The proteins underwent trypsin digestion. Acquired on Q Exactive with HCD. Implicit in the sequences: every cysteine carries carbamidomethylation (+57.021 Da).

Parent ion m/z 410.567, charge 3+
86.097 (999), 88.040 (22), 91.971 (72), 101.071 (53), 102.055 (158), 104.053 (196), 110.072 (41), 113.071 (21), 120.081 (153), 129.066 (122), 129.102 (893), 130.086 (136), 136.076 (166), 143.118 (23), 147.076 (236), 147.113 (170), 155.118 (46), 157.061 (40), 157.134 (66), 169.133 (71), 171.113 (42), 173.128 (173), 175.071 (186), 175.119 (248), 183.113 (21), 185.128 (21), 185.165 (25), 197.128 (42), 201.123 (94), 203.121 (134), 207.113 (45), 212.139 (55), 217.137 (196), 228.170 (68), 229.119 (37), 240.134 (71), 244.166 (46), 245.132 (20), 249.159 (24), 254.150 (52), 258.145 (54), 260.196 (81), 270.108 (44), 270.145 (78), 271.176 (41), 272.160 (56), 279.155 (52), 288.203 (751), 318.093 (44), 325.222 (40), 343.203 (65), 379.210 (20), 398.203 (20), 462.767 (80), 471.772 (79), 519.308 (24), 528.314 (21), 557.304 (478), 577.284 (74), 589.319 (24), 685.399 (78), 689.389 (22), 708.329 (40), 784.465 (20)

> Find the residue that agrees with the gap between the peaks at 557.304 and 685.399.
Gap of 128.095 observed, consistent with residue mass 128.095 for lysine (K).

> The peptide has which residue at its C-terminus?
R = arginine.

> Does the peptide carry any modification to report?
The answer is no.

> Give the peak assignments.
imm L/I = 86.097, imm D = 88.040, int(LG-CO) = 143.118, a2+ = 147.076, b2-H2O+ = 157.061, int(LG) = 171.113, int(SL-CO) = 173.128, b2+ = 175.071, y1+ = 175.119, int(SL-H2O) = 183.113, int(SL) = 201.123, int(VK) = 228.170, int(DL) = 229.119, int(SLG-H2O) = 240.134, int(LGT-H2O) = 254.150, int(SLG) = 258.145, int(PGD) = 270.108, b3-H2O+ = 270.145, y2-NH3+ = 271.176, int(LGT) = 272.160, y5++ = 279.155, y2+ = 288.203, int(VKP) = 325.222, y6++ = 343.203, int(KPGD) = 398.203, y9-H2O++ = 462.767, y9++ = 471.772, y10-H2O++ = 519.308, y10++ = 528.314, y5+ = 557.304, y6+ = 685.399, y7+ = 784.465

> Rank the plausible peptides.
SSLGTVKPGDLR
Est. probability: 0.99

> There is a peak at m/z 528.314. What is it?
What appears at m/z 528.314 is y10++, namely the last 10 residues (LGTVKPGDLR), charge 2+.

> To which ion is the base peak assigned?
mz=86.097; ion=imm L/I; description=the immonium ion of leucine or isoleucine